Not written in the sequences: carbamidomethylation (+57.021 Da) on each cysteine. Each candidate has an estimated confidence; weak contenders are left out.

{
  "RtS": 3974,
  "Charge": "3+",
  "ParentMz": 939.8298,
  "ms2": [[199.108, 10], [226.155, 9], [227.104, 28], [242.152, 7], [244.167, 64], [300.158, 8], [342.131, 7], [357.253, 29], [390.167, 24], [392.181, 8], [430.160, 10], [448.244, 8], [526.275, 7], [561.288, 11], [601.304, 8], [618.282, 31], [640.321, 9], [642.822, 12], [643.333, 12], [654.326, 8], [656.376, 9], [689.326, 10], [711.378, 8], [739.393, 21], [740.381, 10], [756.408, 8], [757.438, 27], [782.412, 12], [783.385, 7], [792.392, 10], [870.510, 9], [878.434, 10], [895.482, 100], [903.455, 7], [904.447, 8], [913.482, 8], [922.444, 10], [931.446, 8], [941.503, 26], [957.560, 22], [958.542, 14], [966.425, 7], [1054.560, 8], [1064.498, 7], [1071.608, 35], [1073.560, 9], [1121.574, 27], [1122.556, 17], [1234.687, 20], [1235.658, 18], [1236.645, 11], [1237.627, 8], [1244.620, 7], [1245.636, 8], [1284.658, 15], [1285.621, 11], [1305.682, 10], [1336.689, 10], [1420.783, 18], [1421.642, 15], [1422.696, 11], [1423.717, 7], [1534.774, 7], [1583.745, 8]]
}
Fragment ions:
244.167 y(2)+
357.253 y(3)+
757.438 y(7)+
957.560 y(9)+
1071.608 y(10)+
1234.687 y(11)+
1305.682 y(12)+
913.482 y(16)++
242.152 b(2)+
526.275 b(4)+
640.321 b(5)+
739.393 b(6)+
895.482 b(7)+
448.244 b(7)++
1121.574 b(9)+
561.288 b(9)++
1284.658 b(10)+
642.822 b(10)++
792.392 b(13)++
226.155 y(2)-H2O+
1054.560 y(10)-NH3+
904.447 y(16)-H2O++
783.385 b(13)-H2O++
922.444 b(15)-NH3++
199.108 int(PE-CO)
227.104 int(PE)
300.158 int(LDA)
390.167 int(PEY)
392.181 int(YLD)
618.282 int(PEYLD)
Ranking:
  IQFHNVK[+27.9949]PEYLDAYNSLTEAVLPK: 0.90
Modified residues: formylation on K7
Elemental formula: C130H197N31O39
Calculated mass: 2816.4385 Da
Matched intensity: 62%
Bonds covered: 15 of 23
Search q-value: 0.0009
Protein: Protein NipSnap homolog 1 (NIPSNAP1, Q9BPW8)
Residues: 74-97
Species: Homo sapiens
Measured neutral mass: 2816.468 Da
Stretches of unproven order: I1-Q2, F3-H4, L11-D12, S16-L17, T18-V21, P23-K24

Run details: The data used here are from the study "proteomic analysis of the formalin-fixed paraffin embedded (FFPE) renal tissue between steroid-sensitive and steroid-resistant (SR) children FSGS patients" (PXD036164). The sample was taken from Homo sapiens. The peptides result from digestion with trypsin. Peptides were fragmented with HCD and the spectra were recorded on Q Exactive HF.